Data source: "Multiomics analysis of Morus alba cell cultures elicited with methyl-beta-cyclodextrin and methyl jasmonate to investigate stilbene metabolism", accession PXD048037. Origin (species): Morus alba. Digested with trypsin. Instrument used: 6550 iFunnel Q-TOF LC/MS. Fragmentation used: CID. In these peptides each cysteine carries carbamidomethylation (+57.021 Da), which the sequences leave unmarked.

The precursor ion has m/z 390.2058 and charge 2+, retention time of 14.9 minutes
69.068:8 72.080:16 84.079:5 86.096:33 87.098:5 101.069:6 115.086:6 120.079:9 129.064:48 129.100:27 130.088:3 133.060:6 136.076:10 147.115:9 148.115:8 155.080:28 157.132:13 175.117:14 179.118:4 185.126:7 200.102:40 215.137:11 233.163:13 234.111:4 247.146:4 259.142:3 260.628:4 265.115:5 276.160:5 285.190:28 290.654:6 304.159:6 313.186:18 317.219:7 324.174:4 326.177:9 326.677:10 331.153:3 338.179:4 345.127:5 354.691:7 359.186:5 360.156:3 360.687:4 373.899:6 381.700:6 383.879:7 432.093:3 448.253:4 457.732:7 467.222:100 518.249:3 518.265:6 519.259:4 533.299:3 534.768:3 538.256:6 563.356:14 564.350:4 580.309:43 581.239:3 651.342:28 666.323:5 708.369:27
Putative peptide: AGAIYER
Assignment confidence: very strong, 99%
Modified residues: none; Chemical formula: C34H54N10O11; Matched intensity: 59%; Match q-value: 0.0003; Protein match: argininosuccinate synthase (L484_002180, W9S1K2); Observed mass: 778.397 Da; Order not shown by the fragments: none
Peak labels:
immonium L/I 86.096
a2 101.069
b2 129.064
immonium Y 136.076
int. AI-CO 157.132
y1 175.117
int. AI 185.126
b3 200.102
a4 285.190
y4++ 290.654
y2 304.159
b4 313.186
y5++ 326.177
y6++ 354.691
y3 467.222
y4 580.309
y5 651.342
y6 708.369